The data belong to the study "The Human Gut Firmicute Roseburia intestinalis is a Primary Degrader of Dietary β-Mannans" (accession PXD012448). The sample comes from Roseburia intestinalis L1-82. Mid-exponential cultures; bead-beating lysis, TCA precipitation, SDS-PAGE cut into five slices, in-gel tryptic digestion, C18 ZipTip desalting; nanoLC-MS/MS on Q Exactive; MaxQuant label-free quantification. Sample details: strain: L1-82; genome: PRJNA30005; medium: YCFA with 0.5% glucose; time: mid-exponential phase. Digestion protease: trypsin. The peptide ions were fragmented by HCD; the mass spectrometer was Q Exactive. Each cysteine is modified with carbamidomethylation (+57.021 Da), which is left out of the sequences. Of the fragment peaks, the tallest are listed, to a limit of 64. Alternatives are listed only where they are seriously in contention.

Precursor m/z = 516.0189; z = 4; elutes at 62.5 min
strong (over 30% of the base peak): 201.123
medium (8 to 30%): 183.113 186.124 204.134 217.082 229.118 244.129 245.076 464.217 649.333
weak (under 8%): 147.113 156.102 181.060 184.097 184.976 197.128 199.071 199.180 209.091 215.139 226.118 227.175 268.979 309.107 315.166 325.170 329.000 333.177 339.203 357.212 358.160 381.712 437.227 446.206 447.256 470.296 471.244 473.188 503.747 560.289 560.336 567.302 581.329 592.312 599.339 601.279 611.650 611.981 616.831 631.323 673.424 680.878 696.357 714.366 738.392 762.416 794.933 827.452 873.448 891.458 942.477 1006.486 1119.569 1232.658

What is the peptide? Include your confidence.
* DLDEIDKILDEIGKMEGK, secure, 99%

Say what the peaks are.
147.113: y1; 186.124: y2-H2O; 199.180: internal IL-CO; 201.123: a2; 204.134: y2; 217.082: internal DE-CO; 227.175: internal IL; 229.118: b2; 244.129: internal DK; 245.076: internal DE; 315.166: y3-H2O; 325.170: y6²⁺; 333.177: y3; 357.212: internal IDK; 358.160: internal LDE; 381.712: y7²⁺; 437.227: y8-H2O²⁺; 446.206: y4-H2O; 464.217: y4; 470.296: internal IDKI; 471.244: internal LDEI; 473.188: b4; 503.747: y9²⁺; 560.289: y10²⁺; 592.312: y5; 611.650: y16³⁺; 616.831: y11²⁺; 631.323: y6-H2O; 649.333: y6; 680.878: y12²⁺; 738.392: y13²⁺; 762.416: y7; 794.933: y14²⁺; 873.448: y8-H2O; 891.458: y8; 942.477: b8; 1006.486: y9; 1119.569: y10; 1232.658: y11